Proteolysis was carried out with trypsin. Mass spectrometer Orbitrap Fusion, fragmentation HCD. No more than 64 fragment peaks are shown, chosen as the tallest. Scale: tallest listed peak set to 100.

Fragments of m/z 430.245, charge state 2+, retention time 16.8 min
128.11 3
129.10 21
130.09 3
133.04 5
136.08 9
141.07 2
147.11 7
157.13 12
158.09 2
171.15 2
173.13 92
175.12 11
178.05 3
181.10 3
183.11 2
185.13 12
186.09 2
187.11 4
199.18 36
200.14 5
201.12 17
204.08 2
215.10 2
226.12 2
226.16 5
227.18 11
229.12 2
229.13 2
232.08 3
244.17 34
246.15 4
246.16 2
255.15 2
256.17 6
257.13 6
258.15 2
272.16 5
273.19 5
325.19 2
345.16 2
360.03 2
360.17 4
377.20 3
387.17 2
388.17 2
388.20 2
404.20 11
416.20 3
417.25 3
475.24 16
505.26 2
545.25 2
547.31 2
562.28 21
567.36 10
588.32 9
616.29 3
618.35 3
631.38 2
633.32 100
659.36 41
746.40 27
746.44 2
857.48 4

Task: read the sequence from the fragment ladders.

The precursor has m/z 430.245 and charge 2+, which gives a neutral mass of 858.475 Da.

Start at 19.018 (water plus a proton) and follow the y series from the C-terminus:
y1 175.12: +156.10 = R
y2 246.16: +71.04 = A
y3 377.20: +131.04 = M
y4 505.26: +128.06 = Q
y5 562.28: +57.02 = G
y6 633.32: +71.04 = A
y7 746.40: +113.08 = L/I
From the end of the y ladder to the whole peptide (MH+): 113.08 = L/I

The matching sequence is ILAGQMAR, which has a calculated mass of 858.475 Da. Caveat: nothing in these steps tells L from I.

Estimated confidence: confident
Ion assignments:
633.32 → y6
199.18 → a2
746.40 → y7
562.28 → y5
227.18 → b2
175.12 → y1
257.13 → internal-AGQ
360.17 → y3-NH3
616.29 → y6-NH3
377.20 → y3
229.13 → y2-NH3
505.26 → y4
388.17 → internal-AGQM
158.09 → y1-NH3
246.16 → y2
545.25 → y5-NH3
Probably mixed in: SIAIAC[Carbamidomethyl]PK, 2+, precursor 430.24. Ions: y1 147.11, b2 201.12, y2 244.17, b3 272.16, y3 404.20, y4 475.24, y5 588.32, y6 659.36